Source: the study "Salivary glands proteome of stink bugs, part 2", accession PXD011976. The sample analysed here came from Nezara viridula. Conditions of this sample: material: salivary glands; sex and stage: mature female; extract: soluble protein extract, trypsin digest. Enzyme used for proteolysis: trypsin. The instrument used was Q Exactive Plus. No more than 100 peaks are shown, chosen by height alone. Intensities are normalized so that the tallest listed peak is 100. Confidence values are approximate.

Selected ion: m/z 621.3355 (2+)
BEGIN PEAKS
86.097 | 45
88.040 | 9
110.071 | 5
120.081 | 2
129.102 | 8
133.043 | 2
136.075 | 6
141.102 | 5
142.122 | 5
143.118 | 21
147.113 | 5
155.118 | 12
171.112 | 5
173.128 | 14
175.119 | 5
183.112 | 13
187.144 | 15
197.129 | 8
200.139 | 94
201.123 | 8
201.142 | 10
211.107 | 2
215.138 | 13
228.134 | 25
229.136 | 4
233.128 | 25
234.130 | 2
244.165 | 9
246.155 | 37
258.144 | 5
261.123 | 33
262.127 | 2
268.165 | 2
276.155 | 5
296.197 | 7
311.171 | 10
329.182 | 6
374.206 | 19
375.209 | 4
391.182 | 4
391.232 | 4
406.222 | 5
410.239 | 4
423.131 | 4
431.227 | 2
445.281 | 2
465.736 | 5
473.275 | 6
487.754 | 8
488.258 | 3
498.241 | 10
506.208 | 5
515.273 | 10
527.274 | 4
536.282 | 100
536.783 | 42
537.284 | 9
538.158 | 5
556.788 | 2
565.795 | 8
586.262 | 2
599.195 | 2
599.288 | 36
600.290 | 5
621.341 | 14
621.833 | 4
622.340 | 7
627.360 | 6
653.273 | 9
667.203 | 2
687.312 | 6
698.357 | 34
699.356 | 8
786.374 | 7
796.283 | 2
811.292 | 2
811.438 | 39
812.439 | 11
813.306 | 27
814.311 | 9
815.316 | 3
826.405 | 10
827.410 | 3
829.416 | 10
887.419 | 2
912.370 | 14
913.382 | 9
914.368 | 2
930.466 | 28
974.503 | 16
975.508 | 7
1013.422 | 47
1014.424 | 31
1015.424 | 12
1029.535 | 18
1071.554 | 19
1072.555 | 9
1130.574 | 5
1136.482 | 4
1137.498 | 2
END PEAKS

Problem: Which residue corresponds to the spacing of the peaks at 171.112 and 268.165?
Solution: Gap: 97.053 | Match: proline (P) | Residue mass: 97.053

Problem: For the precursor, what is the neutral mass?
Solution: M = (m/z − 1.00728) × 2 = 1240.656 Da.

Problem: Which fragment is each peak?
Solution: 175.119 [y1 +R] | 246.155 [y2 +A] | 498.241 [y4 +HD] | 599.288 [y5 +T] | 698.357 [y6 +V] | 811.438 [y7 +L] | 406.222 [y7 2+] | 974.503 [y8 +Y] | 487.754 [y8 2+] | 1071.554 [y9 +P] | 536.282 [y9 2+] | 171.112 [b2 +GI] | 268.165 [b3 +P] | 431.227 [b4 +Y] | 527.274 [y9-H2O 2+] | 143.118 [a2] | 374.206 [int(IPY)] | 473.275 [int(PYLV)] | 86.097 [immonium L/I] | 88.040 [immonium D] | 110.071 [immonium H] | 136.075 [immonium Y] | 375.209 [int(IPY) isotope] | 488.258 [y8 2+ isotope] | 536.783 [y9 2+ isotope] | 537.284 [y9 2+ 2nd isotope] | 600.290 [y5 isotope] | 699.356 [y6 isotope] | 812.439 [y7 isotope] | 975.508 [y8 isotope] | 1072.555 [y9 isotope]

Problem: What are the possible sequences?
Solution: GIPYLVTHDAR 0.99

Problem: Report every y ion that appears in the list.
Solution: y1, y2, y4, y5, y6, y7, y8 and y9.

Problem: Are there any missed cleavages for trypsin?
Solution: No.